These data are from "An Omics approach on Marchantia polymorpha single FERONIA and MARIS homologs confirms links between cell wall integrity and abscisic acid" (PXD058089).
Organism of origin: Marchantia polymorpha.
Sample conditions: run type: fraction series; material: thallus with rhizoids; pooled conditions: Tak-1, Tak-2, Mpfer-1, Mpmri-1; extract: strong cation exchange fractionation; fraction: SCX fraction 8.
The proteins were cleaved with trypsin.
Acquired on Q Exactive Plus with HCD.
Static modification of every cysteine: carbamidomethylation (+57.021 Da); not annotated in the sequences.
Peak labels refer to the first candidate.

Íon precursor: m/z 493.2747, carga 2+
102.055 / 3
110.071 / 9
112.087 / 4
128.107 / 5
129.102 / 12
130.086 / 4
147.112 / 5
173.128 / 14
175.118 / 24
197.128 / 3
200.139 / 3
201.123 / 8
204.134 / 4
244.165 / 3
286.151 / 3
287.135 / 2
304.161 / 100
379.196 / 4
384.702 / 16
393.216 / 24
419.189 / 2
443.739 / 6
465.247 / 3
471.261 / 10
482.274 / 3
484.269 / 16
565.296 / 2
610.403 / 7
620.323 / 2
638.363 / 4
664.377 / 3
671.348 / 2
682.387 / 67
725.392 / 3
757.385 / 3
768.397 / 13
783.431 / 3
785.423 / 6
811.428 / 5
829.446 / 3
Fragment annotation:
175.118	y1 +R
304.161	y2 +E
419.189	y3 +D
785.423	y6 +PIR
393.216	y6++
443.739	y7++ +T
201.123	b2 +VT
682.387	b6
811.428	b7 +E
286.151	y2-H2O
287.135	y2-NH3
671.348	y5-NH3
768.397	y6-NH3
384.702	y6-NH3++
664.377	b6-H2O
173.128	a2
783.431	a7
484.269	prec-H2O++
482.274	internal-PIRD
102.055	immonium E
112.087	immonium R-NH3
Hits:
* VTPIRDER, 0.95
Elemental formula: C41H72N14O14 | Calculated monoisotopic mass: 984.5352 Da | Error: -0.4 ppm | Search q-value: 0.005 | Neutral mass: 984.535 Da | Order not fixed by the main ion series: P3-R5